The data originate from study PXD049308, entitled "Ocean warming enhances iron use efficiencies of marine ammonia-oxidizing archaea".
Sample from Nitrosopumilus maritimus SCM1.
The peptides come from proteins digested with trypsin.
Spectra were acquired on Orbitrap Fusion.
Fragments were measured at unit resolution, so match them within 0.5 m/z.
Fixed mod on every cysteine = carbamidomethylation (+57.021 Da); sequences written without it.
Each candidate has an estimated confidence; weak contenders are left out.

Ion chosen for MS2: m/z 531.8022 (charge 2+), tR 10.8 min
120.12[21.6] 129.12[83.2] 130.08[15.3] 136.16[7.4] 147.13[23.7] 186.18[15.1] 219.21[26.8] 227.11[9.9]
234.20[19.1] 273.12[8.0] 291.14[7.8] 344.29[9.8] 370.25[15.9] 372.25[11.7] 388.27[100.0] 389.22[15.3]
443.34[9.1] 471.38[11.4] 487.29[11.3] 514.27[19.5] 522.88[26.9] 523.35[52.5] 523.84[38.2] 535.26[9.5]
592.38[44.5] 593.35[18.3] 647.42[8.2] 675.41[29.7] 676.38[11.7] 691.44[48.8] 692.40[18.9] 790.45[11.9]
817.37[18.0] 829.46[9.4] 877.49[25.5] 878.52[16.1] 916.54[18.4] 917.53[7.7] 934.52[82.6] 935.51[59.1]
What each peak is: y1 at 147.13 | y2 at 234.20 | y3 at 291.14 | y4 at 388.27 | y5 at 535.26 | y6 at 592.38 | y7 at 691.44 | y8 at 790.45 | y9 at 877.49 | y10 at 934.52 | b2 at 186.18 | b3 at 273.12 | b4 at 372.25 | b5 at 471.38 | b7 at 675.41 | b9 at 829.46 | b10 at 916.54 | y1-H2O at 129.12 | y4-H2O at 370.25 | a4 at 344.29 | a5 at 443.34 | a7 at 647.42 | parent-H2O²⁺ at 522.88 | imm(F) at 120.12 | y4 13C at 389.22 | y6 13C at 593.35 | b7 13C at 676.38 | y7 13C at 692.40 | y9 13C at 878.52 | y10 13C at 935.51
Interpretation: KGSVVGFPGSK
Confidence: almost certain, 99%
Modified residues: none; Calculated monoisotopic mass: 1061.5869 Da; Explained intensity: 79%; Bonds covered: 10 of 10; Organism: Nitrosopumilus maritimus